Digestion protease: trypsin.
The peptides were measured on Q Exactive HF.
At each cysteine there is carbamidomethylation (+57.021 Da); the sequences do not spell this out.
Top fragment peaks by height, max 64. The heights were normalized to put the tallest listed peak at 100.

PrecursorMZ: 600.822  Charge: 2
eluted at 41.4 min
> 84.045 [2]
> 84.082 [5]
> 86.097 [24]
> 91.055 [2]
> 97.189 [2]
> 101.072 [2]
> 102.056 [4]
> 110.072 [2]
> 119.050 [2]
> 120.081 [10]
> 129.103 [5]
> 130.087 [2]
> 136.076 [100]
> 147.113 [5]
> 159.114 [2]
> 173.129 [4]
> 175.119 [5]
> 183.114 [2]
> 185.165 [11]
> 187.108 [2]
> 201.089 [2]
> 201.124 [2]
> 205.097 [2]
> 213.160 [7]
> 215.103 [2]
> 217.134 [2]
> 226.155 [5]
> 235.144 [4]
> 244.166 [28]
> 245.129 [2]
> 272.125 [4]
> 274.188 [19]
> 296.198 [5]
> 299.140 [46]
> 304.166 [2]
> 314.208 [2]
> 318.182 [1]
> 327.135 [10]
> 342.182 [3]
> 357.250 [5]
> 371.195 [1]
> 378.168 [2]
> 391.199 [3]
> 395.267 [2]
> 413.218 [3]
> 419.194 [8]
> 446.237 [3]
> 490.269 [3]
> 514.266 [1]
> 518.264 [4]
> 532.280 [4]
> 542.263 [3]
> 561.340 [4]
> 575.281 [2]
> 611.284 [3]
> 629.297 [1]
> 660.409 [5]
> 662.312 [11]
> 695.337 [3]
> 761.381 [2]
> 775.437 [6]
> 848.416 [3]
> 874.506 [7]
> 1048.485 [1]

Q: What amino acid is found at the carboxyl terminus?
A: Lysine, symbol K.

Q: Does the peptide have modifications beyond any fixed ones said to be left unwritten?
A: No reportable modification.

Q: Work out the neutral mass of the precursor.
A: Mass (neutral) 1199.629 Da, computed as (m/z − 1.00728) × 2.

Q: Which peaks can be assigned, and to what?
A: 147.113 = y1; 244.166 = y2; 357.250 = y3; 561.340 = y5; 660.409 = y6; 775.437 = y7; 874.506 = y8; 327.135 = b2; 129.103 = y1-H2O; 130.087 = y1-NH3; 226.155 = y2-H2O; 299.140 = a2; 187.108 = int VD-CO; 205.097 = int GF; 215.103 = int VD; 272.125 = int DVG; 304.166 = int VGF; 318.182 = int GFL; 371.195 = int VDVG; 378.168 = int YVD; 419.194 = int DVGF; 84.082 = K-NH3 immonium; 86.097 = L/I immonium; 120.081 = F immonium; 136.076 = Y immonium

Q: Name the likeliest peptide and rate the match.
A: YYVDVGFLPK, probability 0.99